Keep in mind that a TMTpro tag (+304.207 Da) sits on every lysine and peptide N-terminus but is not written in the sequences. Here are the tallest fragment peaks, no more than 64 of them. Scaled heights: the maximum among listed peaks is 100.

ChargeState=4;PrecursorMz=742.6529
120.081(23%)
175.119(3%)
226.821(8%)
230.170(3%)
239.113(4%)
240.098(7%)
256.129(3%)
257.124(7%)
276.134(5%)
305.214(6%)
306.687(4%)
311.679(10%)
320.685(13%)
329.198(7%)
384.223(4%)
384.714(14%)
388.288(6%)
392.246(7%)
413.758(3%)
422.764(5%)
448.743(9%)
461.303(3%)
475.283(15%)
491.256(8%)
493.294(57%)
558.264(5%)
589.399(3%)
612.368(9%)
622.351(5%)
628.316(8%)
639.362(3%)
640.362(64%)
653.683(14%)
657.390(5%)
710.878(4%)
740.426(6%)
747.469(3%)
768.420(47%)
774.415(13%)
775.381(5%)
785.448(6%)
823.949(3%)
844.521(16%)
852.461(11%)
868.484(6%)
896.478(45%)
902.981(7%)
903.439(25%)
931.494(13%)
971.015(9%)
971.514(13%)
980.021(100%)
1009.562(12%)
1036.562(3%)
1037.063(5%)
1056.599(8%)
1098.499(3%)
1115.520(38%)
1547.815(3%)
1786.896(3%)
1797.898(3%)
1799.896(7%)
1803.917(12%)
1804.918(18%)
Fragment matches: y1 +R (175.119) | y4 +SQT (491.256) | y5 +H (628.316) | y6 +F (775.381) | y7 +Q (903.439) | y9 +PD (1115.520) | y9^2 (558.264) | y10 +K (1547.815) | y10^2 (774.415) | y11^2 +V (823.949) | y12^2 +G (852.461) | y13^2 +T (902.981) | y14^2 +G (931.494) | y15^2 +P (980.021) | y15^3 (653.683) | y16^2 +L (1036.562) | b1 +S (392.246) | b2 +T (493.294) | b3 +F (640.362) | b4 +Q (768.420) | b5 +Q (896.478) | b6 +L (1009.562) | y9-17 (1098.499) | y15-18^2 (971.015) | y15-17^2 (971.514) | b2-18 (475.283) | b3-18 (622.351) | a3 (612.368) | a4 (740.426) | a5 (868.484) | internal PGT (256.129) | internal QQ (257.124) | internal FQ (276.134) | internal GVK (589.399) | internal PGTGVK (844.521) | imm(F) (120.081) | intact tag (305.214) | y16^2 13C (1037.063)
Top hit: STFQQLPGTGVKPDQFHSQTR
Posterior probability: 99%
Modified residues: only the fixed ones; Calculated mass: 2966.5859 Da; Mass error: -1.2 ppm; Explained intensity: 79%; Backbone bonds with an ion: 17 of 20; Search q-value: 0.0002; Neutral mass: 2966.582 Da

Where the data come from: Cleavage enzyme: trypsin. Analysis was carried out on Orbitrap Fusion Lumos.